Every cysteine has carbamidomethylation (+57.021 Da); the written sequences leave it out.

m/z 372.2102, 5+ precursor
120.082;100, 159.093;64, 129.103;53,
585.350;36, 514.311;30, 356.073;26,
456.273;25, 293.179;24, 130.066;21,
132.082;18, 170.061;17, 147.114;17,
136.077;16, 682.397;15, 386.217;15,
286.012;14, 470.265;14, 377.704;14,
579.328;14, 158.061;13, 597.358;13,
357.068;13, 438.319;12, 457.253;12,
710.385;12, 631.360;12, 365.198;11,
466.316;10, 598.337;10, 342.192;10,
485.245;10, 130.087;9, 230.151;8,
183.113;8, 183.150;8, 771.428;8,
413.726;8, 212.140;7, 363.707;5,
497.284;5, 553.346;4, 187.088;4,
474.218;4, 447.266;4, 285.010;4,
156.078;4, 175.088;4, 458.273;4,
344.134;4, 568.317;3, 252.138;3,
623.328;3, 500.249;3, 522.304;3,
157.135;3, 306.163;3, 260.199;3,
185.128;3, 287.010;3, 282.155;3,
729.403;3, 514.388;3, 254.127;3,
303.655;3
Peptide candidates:
  TKEDVRPIFWANRPK [confident]
Chemical formula: C85H133N25O22
Calculated mass: 1856.0057 Da
Mass error: +4.8 ppm
Explained intensity: 56%
Observed mass: 1856.015 Da
Residues whose order the peaks leave open: T1-K2, E3-D4, V5-R6, N12-P14
Fragment assignments:
120.082;100 <immonium F>, 159.093;64 <immonium W>, 129.103;53 <y_1-H2O>,
585.350;36 <y_5>, 514.311;30 <y_4>, 356.073;26 <?>,
456.273;25 <?>, 293.179;24 <y_5(2+)>, 130.066;21 <?>,
132.082;18 <?>, 170.061;17 <?>, 147.114;17 <y_1>,
136.077;16 <?>, 682.397;15 <?>, 386.217;15 <y_6(2+)>,
286.012;14 <?>, 470.265;14 <b_8(2+)>, 377.704;14 <y_6-NH3(2+)>,
579.328;14 <?>, 158.061;13 <?>, 597.358;13 <?>,
357.068;13 <?>, 438.319;12 <?>, 457.253;12 <?>,
710.385;12 <?>, 631.360;12 <?>, 365.198;11 <b_6(2+)>,
466.316;10 <int VRPI>, 598.337;10 <?>, 342.192;10 <int ANR>,
485.245;10 <?>, 130.087;9 <y_1-NH3>, 230.151;8 <b_2>,
183.113;8 <?>, 183.150;8 <?>, 771.428;8 <y_6>,
413.726;8 <b_7(2+)>, 212.140;7 <b_2-H2O>, 363.707;5 <?>,
497.284;5 <y_4-NH3>, 553.346;4 <?>, 187.088;4 <?>,
474.218;4 <b_4>, 447.266;4 <?>, 285.010;4 <?>,
156.078;4 <?>, 175.088;4 <?>, 458.273;4 <?>,
344.134;4 <?>, 568.317;3 <y_5-NH3>, 252.138;3 <?>,
623.328;3 <?>, 500.249;3 <int EDVR>, 522.304;3 <?>,
157.135;3 <?>, 306.163;3 <?>, 260.199;3 <?>,
185.128;3 <?>, 287.010;3 <?>, 282.155;3 <?>,
729.403;3 <b_6>, 514.388;3 <?>, 254.127;3 <?>,
303.655;3 <?>

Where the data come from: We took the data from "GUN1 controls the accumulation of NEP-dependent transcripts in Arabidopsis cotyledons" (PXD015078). Species sampled: Arabidopsis thaliana. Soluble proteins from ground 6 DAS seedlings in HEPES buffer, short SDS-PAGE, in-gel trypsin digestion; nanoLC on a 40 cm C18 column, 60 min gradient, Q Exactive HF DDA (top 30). Recorded for this sample: strain: Col-0; genotype: wild type; material: seedlings (cotyledons); treatment: lincomycin; time: 6 days after sowing; extract: soluble protein fraction. Digestion protease: trypsin.